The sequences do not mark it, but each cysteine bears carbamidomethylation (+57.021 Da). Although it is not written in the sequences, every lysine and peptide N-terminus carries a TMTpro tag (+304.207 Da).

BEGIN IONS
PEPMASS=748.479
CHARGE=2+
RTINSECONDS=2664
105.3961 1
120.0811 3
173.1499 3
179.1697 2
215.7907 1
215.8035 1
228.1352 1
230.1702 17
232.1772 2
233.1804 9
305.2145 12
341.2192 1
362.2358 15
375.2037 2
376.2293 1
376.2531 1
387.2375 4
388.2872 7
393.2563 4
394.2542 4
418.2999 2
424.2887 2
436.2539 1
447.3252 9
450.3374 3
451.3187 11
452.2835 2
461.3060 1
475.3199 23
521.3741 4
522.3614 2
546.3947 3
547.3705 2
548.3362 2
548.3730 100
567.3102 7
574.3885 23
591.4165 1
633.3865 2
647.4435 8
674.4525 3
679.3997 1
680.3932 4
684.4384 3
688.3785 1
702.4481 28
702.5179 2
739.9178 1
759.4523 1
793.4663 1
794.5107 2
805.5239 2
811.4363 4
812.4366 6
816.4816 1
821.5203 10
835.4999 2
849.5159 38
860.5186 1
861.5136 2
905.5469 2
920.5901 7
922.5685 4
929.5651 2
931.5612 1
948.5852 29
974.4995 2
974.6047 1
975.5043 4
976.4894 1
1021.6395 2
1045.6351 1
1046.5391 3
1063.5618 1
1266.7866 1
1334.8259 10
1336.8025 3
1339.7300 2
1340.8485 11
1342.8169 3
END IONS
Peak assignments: y1 (451.3187), y2 (548.3730), y3 (647.4435), y4 (794.5107), y5 (922.5685), y6 (1021.6395), b1 (362.2358), b2 (475.3199), b3 (574.3885), b4 (702.4481), b5 (849.5159), b6 (948.5852), b7 (1045.6351), y5-NH3 (905.5469), b4-H2O (684.4384), b6-NH3 (931.5612), a2 (447.3252), a3 (546.3947), a4 (674.4525), a5 (821.5203), a6 (920.5901), int. VQ (228.1352), int. LVQ (341.2192), int. VQF (375.2037), F immonium (120.0811), intact tag (305.2145)
Suggested sequence: GLVQFVPK
Assignment confidence: 0.99
Calculated mass: 1494.9419 Da | Explained intensity: 68% | Cleavages seen: 7 of 7 | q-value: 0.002 | Protein match: Tyrosine--tRNA ligase, cytoplasmic (YARS1, P54577) | Organism: Homo sapiens | Specificity: one end was not made by the enzyme | Order taken from the database: none

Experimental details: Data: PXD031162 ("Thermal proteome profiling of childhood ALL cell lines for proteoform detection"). The specimen is from Homo sapiens. Experimental condition: material: cells; health: childhood B cell precursor acute lymphoblastic leukemia; extract: soluble protein after heat treatment; fraction: 56. The proteins had been digested by trypsin. Acquired on Q Exactive HF with HCD.